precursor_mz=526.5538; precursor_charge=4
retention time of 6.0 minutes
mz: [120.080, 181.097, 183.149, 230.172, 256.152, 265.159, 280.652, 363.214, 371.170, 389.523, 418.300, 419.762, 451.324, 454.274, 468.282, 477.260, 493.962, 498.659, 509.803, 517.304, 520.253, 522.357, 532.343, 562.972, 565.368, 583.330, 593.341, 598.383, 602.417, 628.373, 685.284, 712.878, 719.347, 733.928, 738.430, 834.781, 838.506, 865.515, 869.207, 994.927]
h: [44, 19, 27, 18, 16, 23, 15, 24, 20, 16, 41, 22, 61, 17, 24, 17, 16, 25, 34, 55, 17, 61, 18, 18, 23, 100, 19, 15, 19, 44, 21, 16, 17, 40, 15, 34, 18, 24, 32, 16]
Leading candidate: [+304.2071]-HSVPLPTELSSEAK[+304.2071]
Match confidence: almost certain
Mass error: -0.4 ppm | Share of listed intensity explained: 40% | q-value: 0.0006 | From protein: MICOS complex subunit MIC27 (APOOL, Q6UXV4) | Species: Homo sapiens | Order not shown by the fragments: H1-S2, T7-E8, L9-S10, S11-E12
Peaks accounted for: 583.330 b8++ | 451.324 y1 | 522.357 y2 | 628.373 b3 | 509.803 b7-H2O++ | 363.214 b4++ | 468.282 b6++ | 265.159 b2++ | 419.762 b5++ | 838.506 b5 | 256.152 b2-H2O++ | 738.430 y4

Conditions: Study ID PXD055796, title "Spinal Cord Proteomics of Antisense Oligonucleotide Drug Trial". Taxonomy: Homo sapiens. The sample: run type: fraction series; material: spinal cord tissue; extract: high-pH reversed-phase peptide fraction; fraction: 87. Proteins were proteolysed with trypsin. Instrument used: Orbitrap Astral. Fragmentation used: HCD.